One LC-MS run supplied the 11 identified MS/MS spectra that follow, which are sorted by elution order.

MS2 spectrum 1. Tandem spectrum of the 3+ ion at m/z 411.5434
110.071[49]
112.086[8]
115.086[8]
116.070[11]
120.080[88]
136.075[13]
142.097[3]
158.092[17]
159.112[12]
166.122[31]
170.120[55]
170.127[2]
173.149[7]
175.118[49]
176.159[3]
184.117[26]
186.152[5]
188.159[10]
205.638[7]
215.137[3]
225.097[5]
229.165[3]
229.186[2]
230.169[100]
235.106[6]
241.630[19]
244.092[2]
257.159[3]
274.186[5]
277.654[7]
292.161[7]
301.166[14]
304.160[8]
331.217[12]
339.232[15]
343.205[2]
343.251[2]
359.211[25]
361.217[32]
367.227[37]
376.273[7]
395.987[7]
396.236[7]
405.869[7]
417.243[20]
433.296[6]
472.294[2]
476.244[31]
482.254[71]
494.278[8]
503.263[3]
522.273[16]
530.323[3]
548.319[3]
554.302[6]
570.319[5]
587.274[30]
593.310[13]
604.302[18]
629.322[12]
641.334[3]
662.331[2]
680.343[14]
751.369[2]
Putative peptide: [TMT6plex]-HDFQDSVR
How sure: 0.99
Modifications: a TMT 6/10/11-plex tag on the N-terminus; Intensity explained: 62%; Order taken from the database: none
Marked peaks: 110.071 = imm(H); 112.086 = imm(R-NH3); 120.080 = imm(F); 158.092 = y1-NH3; 175.118 = y1; 184.117 = b1++; 230.169 = tag ion; 241.630 = b2++; 244.092 = internal QD; 257.159 = y2-NH3; 274.186 = y2; 339.232 = a1; 343.205 = y3-H2O; 361.217 = y3; 367.227 = b1; 405.869 = parent-NH3+++; 476.244 = y4; 482.254 = b2; 587.274 = y5-NH3; 604.302 = y5; 629.322 = b3; 751.369 = y6
Likely also present: [TMT6plex]-EYASHLER/3 at m/z 411.88, with 304.160 = y2; 417.243 = y3; 522.273 = b2; 554.302 = y4; 593.310 = b3; 641.334 = y5; 680.343 = b4

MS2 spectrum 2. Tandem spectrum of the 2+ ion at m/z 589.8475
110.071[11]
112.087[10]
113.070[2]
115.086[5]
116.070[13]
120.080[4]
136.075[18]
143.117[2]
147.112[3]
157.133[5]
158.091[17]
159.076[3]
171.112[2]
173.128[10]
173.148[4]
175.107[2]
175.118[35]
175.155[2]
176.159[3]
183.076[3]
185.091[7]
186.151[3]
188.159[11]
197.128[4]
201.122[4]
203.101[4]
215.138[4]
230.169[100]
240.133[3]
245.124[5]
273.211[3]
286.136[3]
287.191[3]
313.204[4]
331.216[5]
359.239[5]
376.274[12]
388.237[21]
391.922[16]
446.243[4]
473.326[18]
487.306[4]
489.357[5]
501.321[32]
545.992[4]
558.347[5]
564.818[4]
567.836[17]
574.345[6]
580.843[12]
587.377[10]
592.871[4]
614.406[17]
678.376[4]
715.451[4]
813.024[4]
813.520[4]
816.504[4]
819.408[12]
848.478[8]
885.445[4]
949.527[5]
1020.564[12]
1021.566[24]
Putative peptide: [TMT6plex]-TGLITTTSR
How sure: 0.99
Modifications: a TMT 6/10/11-plex tag on the N-terminus; Intensity explained: 49%; Order taken from the database: T7-S8
Marked peaks: 112.087 = imm(R-NH3); 158.091 = y1-NH3; 175.118 = y1; 230.169 = tag ion; 245.124 = y2-NH3; 331.216 = b1; 388.237 = b2; 473.326 = a3; 501.321 = b3; 580.843 = parent-H2O++; 614.406 = b4; 678.376 = y6; 715.451 = b5; 816.504 = b6; 848.478 = y8

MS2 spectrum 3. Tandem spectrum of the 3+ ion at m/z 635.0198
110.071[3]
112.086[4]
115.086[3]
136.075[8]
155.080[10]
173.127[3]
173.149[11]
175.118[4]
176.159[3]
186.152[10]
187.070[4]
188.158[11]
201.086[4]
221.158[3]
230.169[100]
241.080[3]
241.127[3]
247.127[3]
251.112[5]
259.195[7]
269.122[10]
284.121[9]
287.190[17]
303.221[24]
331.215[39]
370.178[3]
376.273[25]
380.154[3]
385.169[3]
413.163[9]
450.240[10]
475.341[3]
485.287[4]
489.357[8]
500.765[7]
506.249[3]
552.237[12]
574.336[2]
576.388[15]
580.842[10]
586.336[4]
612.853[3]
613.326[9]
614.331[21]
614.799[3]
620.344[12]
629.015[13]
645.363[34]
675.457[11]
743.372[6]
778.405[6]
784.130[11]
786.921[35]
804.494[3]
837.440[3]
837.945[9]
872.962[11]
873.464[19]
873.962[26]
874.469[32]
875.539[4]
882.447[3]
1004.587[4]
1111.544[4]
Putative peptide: [TMT6plex]-TPGEEREAEVSLK[TMT6plex]
How sure: 0.99
Modifications: a TMT 6/10/11-plex tag on the N-terminus and a TMT 6/10/11-plex tag on K13; Intensity explained: 60%; From protein: PC4 and SFRS1-interacting protein (Psip1, Q812D1); Residues: 510-522; Order taken from the database: P2-G3
Marked peaks: 112.086 = imm(R-NH3); 155.080 = internal PG; 187.070 = internal GE; 201.086 = internal EA; 230.169 = tag ion; 284.121 = internal PGE; 303.221 = a1; 331.215 = b1; 376.273 = y1; 413.163 = internal PGEE; 450.240 = b6++; 485.287 = b3; 489.357 = y2; 506.249 = b7-NH3++; 576.388 = y3; 580.842 = y8++; 586.336 = a4; 614.331 = b4; 614.799 = b9++; 629.015 = parent-H2O+++; 645.363 = y9++; 675.457 = y4; 743.372 = b5; 778.405 = y12-NH3++; 786.921 = y12++; 804.494 = y5; 875.539 = y6; 882.447 = b6-NH3

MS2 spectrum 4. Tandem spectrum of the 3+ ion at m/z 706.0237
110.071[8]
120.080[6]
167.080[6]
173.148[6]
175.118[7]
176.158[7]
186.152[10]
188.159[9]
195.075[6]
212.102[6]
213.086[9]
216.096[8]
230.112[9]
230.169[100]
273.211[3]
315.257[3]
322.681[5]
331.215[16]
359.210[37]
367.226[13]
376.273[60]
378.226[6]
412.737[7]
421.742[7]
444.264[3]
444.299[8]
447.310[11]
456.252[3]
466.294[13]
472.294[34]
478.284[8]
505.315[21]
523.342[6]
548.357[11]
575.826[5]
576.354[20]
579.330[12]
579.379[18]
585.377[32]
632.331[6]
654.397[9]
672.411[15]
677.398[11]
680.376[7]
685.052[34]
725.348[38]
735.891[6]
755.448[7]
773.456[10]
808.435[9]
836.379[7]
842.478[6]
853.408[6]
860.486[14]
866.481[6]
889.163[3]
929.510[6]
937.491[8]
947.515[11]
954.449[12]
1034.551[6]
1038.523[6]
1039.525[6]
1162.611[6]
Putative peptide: [TMT6plex]-ELLSTSSSQTQC[Methylthio]AEK[TMT6plex]
How sure: 0.99
Modifications: a TMT 6/10/11-plex tag on the N-terminus, methylthio (MMTS) blocking on C12 and a TMT 6/10/11-plex tag on K15; Intensity explained: 62%; From protein: WD repeat-containing protein 91 (Wdr91, B2RYI0); Residues: 342-356; Order taken from the database: none
Marked peaks: 212.102 = internal QT-H2O; 216.096 = internal SQ; 230.112 = internal QT; 230.169 = tag ion; 331.215 = a1; 359.210 = b1; 376.273 = y1; 444.299 = a2; 472.294 = b2; 505.315 = y2; 576.354 = y3; 585.377 = b3; 654.397 = b4-H2O; 672.411 = b4; 725.348 = y4; 755.448 = b5-H2O; 773.456 = b5; 836.379 = y5-NH3; 842.478 = b6-H2O; 853.408 = y5; 860.486 = b6; 929.510 = b7-H2O; 947.515 = b7; 954.449 = y6; 1034.551 = b8; 1162.611 = b9
Likely also present: [TMT6plex]-TFTTQETITNAETAK[TMT6plex]/3 at m/z 705.38, with 447.310 = y2; 478.284 = b2; 548.357 = y3; 579.330 = b3; 677.398 = y4; 680.376 = b4; 808.435 = b5; 1038.523 = b7

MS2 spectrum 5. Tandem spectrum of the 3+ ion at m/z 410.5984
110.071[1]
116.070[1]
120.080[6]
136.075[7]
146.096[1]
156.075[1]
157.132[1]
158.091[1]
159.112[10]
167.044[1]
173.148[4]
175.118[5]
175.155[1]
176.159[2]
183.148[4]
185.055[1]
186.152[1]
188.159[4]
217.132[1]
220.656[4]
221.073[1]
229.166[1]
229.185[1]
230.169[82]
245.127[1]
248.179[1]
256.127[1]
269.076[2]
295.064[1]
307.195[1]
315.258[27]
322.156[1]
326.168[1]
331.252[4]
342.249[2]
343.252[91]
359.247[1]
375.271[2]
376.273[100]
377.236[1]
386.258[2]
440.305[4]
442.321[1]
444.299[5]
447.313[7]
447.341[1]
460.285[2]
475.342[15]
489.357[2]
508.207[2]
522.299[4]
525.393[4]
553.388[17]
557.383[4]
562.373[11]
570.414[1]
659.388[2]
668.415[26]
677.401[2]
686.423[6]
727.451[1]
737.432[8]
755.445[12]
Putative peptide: [TMT6plex]-LPLDSVK[TMT6plex]
How sure: 0.99
Modifications: a TMT 6/10/11-plex tag on the N-terminus and a TMT 6/10/11-plex tag on K7; Intensity explained: 78%; Order taken from the database: none
Marked peaks: 230.169 = tag ion; 315.258 = a1; 326.168 = internal PLD; 343.252 = b1; 359.247 = y1-NH3; 376.273 = y1; 440.305 = b2; 475.342 = y2; 525.393 = a3; 553.388 = b3; 562.373 = y3; 659.388 = y4-H2O; 668.415 = b4; 677.401 = y4; 727.451 = a5; 737.432 = b5-H2O; 755.445 = b5

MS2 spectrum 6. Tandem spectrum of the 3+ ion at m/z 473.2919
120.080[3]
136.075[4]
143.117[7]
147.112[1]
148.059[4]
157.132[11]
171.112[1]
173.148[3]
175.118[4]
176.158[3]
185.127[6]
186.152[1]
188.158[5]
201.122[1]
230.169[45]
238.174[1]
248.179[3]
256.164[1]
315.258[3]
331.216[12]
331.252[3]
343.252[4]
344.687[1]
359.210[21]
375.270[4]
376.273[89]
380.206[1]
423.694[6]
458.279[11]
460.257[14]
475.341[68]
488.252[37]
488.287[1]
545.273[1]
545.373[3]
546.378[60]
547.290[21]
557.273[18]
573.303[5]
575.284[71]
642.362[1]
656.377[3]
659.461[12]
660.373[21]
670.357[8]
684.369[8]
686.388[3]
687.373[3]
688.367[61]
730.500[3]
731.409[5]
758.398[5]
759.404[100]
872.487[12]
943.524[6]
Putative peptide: [TMT6plex]-EESLALAVK[TMT6plex]
How sure: 0.99
Modifications: a TMT 6/10/11-plex tag on the N-terminus and a TMT 6/10/11-plex tag on K9; Intensity explained: 88%; Order taken from the database: none
Marked peaks: 143.117 = internal AV-CO; 157.132 = internal LA-CO; 171.112 = internal AV; 185.127 = internal LA; 201.122 = internal SL; 230.169 = tag ion; 238.174 = y2++; 256.164 = internal ALA; 331.216 = a1; 359.210 = b1; 376.273 = y1; 460.257 = a2; 475.341 = y2; 488.252 = b2; 546.378 = y3; 547.290 = a3; 557.273 = b3-H2O; 575.284 = b3; 659.461 = y4; 660.373 = a4; 670.357 = b4-H2O; 688.367 = b4; 730.500 = y5; 731.409 = a5; 759.404 = b5; 872.487 = b6; 943.524 = b7

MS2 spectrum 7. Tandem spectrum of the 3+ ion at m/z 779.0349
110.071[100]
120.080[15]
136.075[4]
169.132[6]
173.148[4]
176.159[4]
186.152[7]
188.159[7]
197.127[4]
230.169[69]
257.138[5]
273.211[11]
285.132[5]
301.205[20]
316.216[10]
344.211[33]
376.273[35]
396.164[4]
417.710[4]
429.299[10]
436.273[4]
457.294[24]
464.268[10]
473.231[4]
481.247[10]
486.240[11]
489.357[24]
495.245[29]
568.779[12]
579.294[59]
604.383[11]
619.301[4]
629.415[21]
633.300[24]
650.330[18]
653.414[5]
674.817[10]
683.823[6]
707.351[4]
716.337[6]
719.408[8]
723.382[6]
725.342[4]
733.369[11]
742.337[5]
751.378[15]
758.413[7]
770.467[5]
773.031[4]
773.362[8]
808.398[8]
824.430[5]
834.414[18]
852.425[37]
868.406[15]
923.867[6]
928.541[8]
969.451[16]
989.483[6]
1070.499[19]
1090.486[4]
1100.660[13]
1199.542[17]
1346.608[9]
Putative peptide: [TMT6plex]-AYDATTHFETTC[Methylthio]DDIK[TMT6plex]
How sure: 0.99
Modifications: a TMT 6/10/11-plex tag on the N-terminus, methylthio (MMTS) blocking on C12 and a TMT 6/10/11-plex tag on K16; Intensity explained: 76%; Order taken from the database: none
Marked peaks: 110.071 = imm(H); 120.080 = imm(F); 136.075 = imm(Y); 230.169 = tag ion; 257.138 = internal HF-CO; 273.211 = a1; 285.132 = internal HF; 301.205 = b1; 376.273 = y1; 436.273 = a2; 464.268 = b2; 486.240 = b7-H2O++; 489.357 = y2; 495.245 = b7++; 568.779 = b8++; 579.294 = b3; 604.383 = y3; 633.300 = b9++; 650.330 = b4; 674.817 = b10-H2O++; 683.823 = b10++; 719.408 = y4; 723.382 = a5; 725.342 = b11-H2O++; 733.369 = b5-H2O; 742.337 = y10++; 751.378 = b5; 773.031 = parent-H2O+++; 773.362 = parent-NH3+++; 824.430 = a6; 834.414 = b6-H2O; 852.425 = b6; 868.406 = y5; 923.867 = b14++; 969.451 = y6; 989.483 = b7; 1070.499 = y7; 1199.542 = y8; 1346.608 = y9

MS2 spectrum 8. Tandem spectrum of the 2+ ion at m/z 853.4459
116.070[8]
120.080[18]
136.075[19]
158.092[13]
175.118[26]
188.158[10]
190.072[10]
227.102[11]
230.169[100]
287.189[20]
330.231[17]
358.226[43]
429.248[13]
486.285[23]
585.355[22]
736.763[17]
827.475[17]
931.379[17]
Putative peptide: [TMT6plex]-GAQVIENC[Methylthio]AVTGIR
How sure: 0.90
Modifications: a TMT 6/10/11-plex tag on the N-terminus and methylthio (MMTS) blocking on C8; Intensity explained: 73%; Order taken from the database: I5-E6, N7-I13
Marked peaks: 158.092 = y1-NH3; 175.118 = y1; 230.169 = tag ion; 287.189 = b1; 330.231 = a2; 358.226 = b2; 429.248 = y4-NH3; 486.285 = b3; 585.355 = b4; 827.475 = b6

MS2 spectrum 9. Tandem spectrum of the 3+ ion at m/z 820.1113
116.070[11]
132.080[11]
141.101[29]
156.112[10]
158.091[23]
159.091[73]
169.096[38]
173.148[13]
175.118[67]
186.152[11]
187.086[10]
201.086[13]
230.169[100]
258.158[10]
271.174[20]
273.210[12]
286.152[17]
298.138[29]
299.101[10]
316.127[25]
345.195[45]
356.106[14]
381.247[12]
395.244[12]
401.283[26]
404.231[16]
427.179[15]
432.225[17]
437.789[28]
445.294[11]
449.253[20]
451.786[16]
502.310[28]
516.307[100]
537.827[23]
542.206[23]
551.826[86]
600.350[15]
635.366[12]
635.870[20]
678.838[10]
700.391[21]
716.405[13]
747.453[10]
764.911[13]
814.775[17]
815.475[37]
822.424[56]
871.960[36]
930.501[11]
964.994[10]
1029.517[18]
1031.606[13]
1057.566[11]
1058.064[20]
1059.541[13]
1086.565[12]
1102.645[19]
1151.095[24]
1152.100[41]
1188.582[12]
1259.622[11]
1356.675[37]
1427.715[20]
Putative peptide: [TMT6plex]-DSK[TMT6plex]LEAPAEEDVWEILR
How sure: 0.99
Modifications: a TMT 6/10/11-plex tag on the N-terminus and a TMT 6/10/11-plex tag on K3; Intensity explained: 79%; Order taken from the database: none
Marked peaks: 141.101 = internal AP-CO; 158.091 = y1-NH3; 159.091 = imm(W); 169.096 = internal AP; 175.118 = y1; 201.086 = internal EA; 230.169 = tag ion; 258.158 = internal VW-CO; 271.174 = y2-NH3; 286.152 = internal VW; 298.138 = internal EAP; 316.127 = internal WE; 345.195 = b1; 395.244 = b3++; 401.283 = y3; 404.231 = a2; 427.179 = internal PAEE; 432.225 = b2; 445.294 = internal SK[TMT6plex]; 451.786 = b4++; 516.307 = b5++; 542.206 = internal PAEED; 551.826 = b6++; 600.350 = b7++; 635.870 = b8++; 678.838 = y11++; 700.391 = b9++; 716.405 = y5; 764.911 = b10++; 815.475 = y6; 822.424 = b11++; 871.960 = b12++; 930.501 = y7; 964.994 = b13++; 1029.517 = b14++; 1031.606 = b5; 1057.566 = y16++; 1058.064 = y16++ isotope; 1059.541 = y8; 1102.645 = b6; 1188.582 = y9; 1259.622 = y10; 1356.675 = y11; 1427.715 = y12

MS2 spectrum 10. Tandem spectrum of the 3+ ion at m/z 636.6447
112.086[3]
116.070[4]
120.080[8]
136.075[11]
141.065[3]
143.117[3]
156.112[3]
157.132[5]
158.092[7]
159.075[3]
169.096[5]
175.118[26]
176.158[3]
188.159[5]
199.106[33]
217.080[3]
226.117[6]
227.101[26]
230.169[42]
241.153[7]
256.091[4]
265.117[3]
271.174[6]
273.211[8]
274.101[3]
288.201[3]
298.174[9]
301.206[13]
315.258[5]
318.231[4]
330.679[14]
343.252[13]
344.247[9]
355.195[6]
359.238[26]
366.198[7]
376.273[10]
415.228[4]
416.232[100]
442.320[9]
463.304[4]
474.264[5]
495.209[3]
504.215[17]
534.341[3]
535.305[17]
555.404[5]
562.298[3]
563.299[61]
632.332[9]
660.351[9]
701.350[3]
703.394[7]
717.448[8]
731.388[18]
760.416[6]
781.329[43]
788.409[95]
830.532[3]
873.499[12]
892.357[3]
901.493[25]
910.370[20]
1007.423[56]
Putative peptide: [TMT6plex]-ADFPAGIPEC[Methylthio]GTDALR
How sure: 0.99
Modifications: a TMT 6/10/11-plex tag on the N-terminus and methylthio (MMTS) blocking on C10; Intensity explained: 82%; Order taken from the database: G11-T12
Marked peaks: 112.086 = imm(R-NH3); 120.080 = imm(F); 141.065 = internal GT-H2O; 158.092 = y1-NH3; 159.075 = internal GT; 169.096 = internal PA; 175.118 = y1; 199.106 = internal PE-CO; 217.080 = internal TD; 226.117 = internal PAG; 227.101 = internal PE; 230.169 = tag ion; 256.091 = internal GTD-H2O; 271.174 = y2-NH3; 273.211 = a1; 274.101 = internal GTD; 288.201 = y2; 301.206 = b1; 359.238 = y3; 416.232 = b2; 474.264 = y4; 495.209 = y9-H2O++; 504.215 = y9++; 535.305 = a3; 563.299 = b3; 632.332 = y6; 660.351 = b4; 703.394 = a5; 731.388 = b5; 760.416 = a6; 781.329 = y7; 788.409 = b6; 873.499 = a7; 892.357 = y8-H2O; 901.493 = b7; 910.370 = y8; 1007.423 = y9

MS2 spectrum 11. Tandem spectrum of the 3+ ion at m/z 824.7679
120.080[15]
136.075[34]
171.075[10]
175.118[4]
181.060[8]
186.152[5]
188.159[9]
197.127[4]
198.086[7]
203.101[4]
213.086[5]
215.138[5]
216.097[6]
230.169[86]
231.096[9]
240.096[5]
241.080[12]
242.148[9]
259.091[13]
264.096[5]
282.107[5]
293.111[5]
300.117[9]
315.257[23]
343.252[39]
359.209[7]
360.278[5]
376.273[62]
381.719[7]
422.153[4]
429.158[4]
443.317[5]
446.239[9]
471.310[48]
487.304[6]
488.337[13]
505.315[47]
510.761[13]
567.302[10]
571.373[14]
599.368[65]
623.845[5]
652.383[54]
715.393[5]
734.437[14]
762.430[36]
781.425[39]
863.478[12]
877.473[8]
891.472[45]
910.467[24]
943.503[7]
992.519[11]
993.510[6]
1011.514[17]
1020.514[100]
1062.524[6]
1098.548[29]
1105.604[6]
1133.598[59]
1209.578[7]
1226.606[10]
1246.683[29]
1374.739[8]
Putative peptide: [TMT6plex]-LQQYEEIIQSTEEFEK[TMT6plex]
How sure: 0.99
Modifications: a TMT 6/10/11-plex tag on the N-terminus and a TMT 6/10/11-plex tag on K16; Intensity explained: 86%; From protein: Centromere/kinetochore protein zw10 homolog (Zw10, Q4V8C2); Residues: 357-372; Order taken from the database: none
Marked peaks: 120.080 = imm(F); 136.075 = imm(Y); 198.086 = internal QS-H2O; 203.101 = internal TE-CO; 213.086 = internal TE-H2O; 216.097 = internal QS; 230.169 = tag ion; 231.096 = internal TE; 241.080 = internal EE-H2O; 242.148 = internal IQ; 259.091 = internal EE; 293.111 = internal YE; 315.257 = a1; 343.252 = b1; 376.273 = y1; 422.153 = internal YEE; 443.317 = a2; 471.310 = b2; 487.304 = y2-H2O; 505.315 = y2; 571.373 = a3; 599.368 = b3; 652.383 = y3; 734.437 = a4; 762.430 = b4; 781.425 = y4; 863.478 = a5; 891.472 = b5; 910.467 = y5; 992.519 = a6; 993.510 = y6-H2O; 1011.514 = y6; 1020.514 = b6; 1098.548 = y7; 1105.604 = a7; 1133.598 = b7; 1209.578 = y8-NH3; 1226.606 = y8; 1246.683 = b8; 1374.739 = b9

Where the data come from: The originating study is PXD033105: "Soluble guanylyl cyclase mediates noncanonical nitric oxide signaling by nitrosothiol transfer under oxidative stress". Species in the dataset: Mus musculus and Rattus norvegicus. Protein digestion was performed with trypsin. The mass spectrometer used for acquisition was Q Exactive HF.